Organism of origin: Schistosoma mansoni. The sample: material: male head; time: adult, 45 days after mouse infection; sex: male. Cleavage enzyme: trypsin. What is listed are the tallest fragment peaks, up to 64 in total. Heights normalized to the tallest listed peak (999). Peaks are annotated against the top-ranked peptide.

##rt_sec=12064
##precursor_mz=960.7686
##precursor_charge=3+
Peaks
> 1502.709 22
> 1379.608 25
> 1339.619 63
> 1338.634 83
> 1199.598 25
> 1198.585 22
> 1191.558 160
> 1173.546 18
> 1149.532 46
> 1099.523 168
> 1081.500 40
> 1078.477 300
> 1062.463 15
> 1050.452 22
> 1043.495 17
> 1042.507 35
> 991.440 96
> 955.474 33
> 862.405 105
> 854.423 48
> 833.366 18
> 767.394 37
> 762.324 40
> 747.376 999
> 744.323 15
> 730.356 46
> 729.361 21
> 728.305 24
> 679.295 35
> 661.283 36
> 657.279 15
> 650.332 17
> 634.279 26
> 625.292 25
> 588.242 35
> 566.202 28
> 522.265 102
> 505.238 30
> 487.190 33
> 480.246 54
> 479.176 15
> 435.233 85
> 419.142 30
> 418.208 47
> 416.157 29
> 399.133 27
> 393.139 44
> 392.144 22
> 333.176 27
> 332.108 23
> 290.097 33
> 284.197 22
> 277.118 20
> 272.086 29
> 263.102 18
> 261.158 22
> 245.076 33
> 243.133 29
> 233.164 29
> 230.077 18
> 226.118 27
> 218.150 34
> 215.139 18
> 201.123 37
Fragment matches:
435.233  y3
522.265  y4
650.332  y5
747.376  y6
862.405  y7
991.440  y8
1078.477  y9
1191.558  y10
1338.634  y11
201.123  b2
679.295  b6
1379.608  b12
418.208  y3-17
505.238  y4-17
729.361  y6-18
730.356  y6-17
1173.546  y10-18
661.283  b6-18
215.139  LT internal
226.118  PQ internal
230.077  ND internal
233.164  FL-28 internal
245.076  DE internal
261.158  FL internal
272.086  SSD-18 internal
277.118  EF internal
290.097  SSD internal
332.108  SDE internal
392.144  DEF internal
393.139  NDY internal
416.157  WND internal
419.142  SSDE internal
479.176  SDEF internal
487.190  AWND internal
Best candidate: ISSDEFLTAWNDYFLSEDPQSPYR, 99%
Mods: none
Molecular formula: C131H182N30O44
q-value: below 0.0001
Source protein: EF-hand domain-containing protein (A0A5K4FCA5)
Taxon: Schistosoma mansoni
Observed mass: 2879.284 Da